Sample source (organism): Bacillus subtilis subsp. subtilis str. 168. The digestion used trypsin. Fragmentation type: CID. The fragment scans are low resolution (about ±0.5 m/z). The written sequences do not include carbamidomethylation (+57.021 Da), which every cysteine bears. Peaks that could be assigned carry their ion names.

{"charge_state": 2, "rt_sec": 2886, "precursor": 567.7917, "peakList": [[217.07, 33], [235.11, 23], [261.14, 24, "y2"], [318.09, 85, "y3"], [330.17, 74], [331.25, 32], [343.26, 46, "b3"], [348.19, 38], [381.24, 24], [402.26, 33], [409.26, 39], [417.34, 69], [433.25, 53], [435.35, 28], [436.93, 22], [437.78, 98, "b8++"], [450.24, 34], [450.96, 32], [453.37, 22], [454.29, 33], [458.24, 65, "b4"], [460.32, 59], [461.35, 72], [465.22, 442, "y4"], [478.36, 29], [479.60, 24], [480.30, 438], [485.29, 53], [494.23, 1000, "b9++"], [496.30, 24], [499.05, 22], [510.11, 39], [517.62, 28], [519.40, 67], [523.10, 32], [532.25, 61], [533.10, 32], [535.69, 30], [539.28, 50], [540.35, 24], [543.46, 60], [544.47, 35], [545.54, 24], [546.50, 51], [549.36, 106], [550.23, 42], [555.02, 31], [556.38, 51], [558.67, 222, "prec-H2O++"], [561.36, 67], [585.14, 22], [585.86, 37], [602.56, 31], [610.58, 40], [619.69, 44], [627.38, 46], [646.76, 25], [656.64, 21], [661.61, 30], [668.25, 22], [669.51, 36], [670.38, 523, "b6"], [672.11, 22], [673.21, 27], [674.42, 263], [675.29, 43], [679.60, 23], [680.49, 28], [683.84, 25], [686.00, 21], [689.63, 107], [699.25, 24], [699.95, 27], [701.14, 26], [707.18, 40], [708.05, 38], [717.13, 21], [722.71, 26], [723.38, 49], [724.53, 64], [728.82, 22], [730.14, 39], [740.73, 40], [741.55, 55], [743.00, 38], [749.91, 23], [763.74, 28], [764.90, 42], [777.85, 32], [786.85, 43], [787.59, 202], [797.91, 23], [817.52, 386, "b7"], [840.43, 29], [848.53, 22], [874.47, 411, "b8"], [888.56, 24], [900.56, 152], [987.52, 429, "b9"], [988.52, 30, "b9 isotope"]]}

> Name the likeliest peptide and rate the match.
DARDIVFGIE
Estimated probability: 0.99

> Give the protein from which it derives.
Pyruvate kinase (pyk, P80885), residues 174 to 183.

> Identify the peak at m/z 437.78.
The ion observed at m/z 437.78 is b8++. It represents the first 8 residues (DARDIVFG), charge 2+.

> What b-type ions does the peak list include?
b3, b4, b6, b7, b8 and b9.